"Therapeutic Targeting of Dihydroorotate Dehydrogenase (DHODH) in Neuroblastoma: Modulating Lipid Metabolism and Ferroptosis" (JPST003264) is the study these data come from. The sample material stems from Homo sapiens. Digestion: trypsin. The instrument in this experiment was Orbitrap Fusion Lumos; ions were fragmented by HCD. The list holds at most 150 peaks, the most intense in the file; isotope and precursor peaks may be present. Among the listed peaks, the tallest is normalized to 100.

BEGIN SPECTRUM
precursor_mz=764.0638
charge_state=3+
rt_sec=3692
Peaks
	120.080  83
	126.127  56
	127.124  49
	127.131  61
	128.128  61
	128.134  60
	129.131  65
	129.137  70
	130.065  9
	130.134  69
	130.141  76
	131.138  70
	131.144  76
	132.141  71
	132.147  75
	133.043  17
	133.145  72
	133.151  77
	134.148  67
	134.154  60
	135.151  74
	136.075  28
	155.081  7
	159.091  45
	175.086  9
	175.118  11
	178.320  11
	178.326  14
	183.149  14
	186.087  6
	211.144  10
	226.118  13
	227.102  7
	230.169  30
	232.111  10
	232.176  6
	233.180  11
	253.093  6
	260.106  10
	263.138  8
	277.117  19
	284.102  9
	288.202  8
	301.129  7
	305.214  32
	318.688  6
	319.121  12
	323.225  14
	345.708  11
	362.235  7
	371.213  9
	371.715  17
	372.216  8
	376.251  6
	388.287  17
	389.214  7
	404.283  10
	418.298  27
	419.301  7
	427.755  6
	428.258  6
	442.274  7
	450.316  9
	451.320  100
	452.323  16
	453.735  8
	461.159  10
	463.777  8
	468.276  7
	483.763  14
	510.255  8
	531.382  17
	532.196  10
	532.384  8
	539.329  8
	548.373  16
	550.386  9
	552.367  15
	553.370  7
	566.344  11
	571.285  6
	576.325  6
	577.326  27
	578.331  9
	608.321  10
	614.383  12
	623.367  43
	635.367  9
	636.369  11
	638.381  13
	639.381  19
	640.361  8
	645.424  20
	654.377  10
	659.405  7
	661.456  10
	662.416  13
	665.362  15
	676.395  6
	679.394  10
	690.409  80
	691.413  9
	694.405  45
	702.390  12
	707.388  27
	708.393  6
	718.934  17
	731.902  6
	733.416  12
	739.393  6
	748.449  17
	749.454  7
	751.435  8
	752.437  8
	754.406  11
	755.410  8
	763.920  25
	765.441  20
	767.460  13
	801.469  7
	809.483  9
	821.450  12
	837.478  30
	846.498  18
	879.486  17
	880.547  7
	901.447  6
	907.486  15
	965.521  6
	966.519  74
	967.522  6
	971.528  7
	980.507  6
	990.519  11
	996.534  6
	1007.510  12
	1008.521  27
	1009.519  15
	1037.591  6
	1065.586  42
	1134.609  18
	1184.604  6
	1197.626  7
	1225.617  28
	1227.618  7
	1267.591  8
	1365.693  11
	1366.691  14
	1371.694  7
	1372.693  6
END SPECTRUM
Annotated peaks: 451.320 y1 +K[TMTpro], 566.344 y2 +D, 623.367 y3 +G, 694.405 y4 +A, 879.486 y6 +NA, 362.235 b1 +[TMTpro]-G, 577.326 b4 +TGG, 690.409 b5 +I, 837.478 b6 +F, 966.519 b7 +E, 1065.586 b8 +V, 1225.617 b9 +C[Carbamidomethyl], 676.395 y4-H2O, 662.416 a5, 809.483 a6, 1037.591 a8, 1197.626 a9, 461.159 internal C[Carbamidomethyl]WN, 532.196 internal C[Carbamidomethyl]WNA, 120.080 F immonium, 133.043 C(cam) immonium, 159.091 W immonium, 305.214 tag ion, 126.127 tag reporter, 127.124 tag reporter, 127.131 tag reporter, 128.128 tag reporter, 128.134 tag reporter, 129.131 tag reporter, 129.137 tag reporter, 130.134 tag reporter, 130.141 tag reporter, 131.138 tag reporter, 131.144 tag reporter, 132.141 tag reporter, 132.147 tag reporter, 133.145 tag reporter, 133.151 tag reporter, 134.148 tag reporter, 134.154 tag reporter, 135.151 tag reporter, 452.323 y1+i, 578.331 b4+i, 691.413 b5+i, 967.522 b7+i
Rank 1: [TMTpro]-GTGGIFEVC[Carbamidomethyl]WNAAGDK[TMTpro]
Probability: 99%
Other contenders: none close
Modified residues: a TMTpro tag on the N-terminus, carbamidomethylation on C9 and a TMTpro tag on K16 | Monoisotopic mass: 2289.1709 Da | Error: -0.6 ppm | Matched intensity: 63% | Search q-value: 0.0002 | From protein: F-box-like/WD repeat-containing protein TBL1XR1 (TBL1XR1, Q9BZK7) | Position in protein: 482-497 | Neutral mass: 2289.170 Da | Residues whose order the peaks leave open: T2-G4, N11-A12